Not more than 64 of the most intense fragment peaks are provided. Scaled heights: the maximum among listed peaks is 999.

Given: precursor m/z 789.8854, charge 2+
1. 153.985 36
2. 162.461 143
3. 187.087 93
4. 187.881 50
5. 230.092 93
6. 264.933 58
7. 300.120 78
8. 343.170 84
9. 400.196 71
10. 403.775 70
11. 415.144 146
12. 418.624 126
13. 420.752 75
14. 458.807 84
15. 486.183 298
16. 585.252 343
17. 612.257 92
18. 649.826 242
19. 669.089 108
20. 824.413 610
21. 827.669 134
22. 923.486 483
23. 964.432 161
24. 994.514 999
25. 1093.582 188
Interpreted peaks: b3 = 300.120; b4 = 415.144; b5 = 486.183; b6 = 585.252; y8 = 824.413; y9 = 923.486; y10 = 994.514; y11 = 1093.582
Candidate: DPSDAVAVGAVESSFK, probability 0.90
Monoisotopic mass: 1577.7573 Da
Precursor error: -0.7 ppm
Share of listed intensity explained: 65%
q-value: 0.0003
Measured neutral mass: 1577.756 Da

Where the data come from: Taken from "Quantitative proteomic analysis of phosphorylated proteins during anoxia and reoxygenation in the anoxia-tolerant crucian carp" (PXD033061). The sample derives from Carassius carassius. Sample conditions: material: brain; extract: phosphopeptides (TiO2 enrichment). The digestion used trypsin. Spectra from Q Exactive.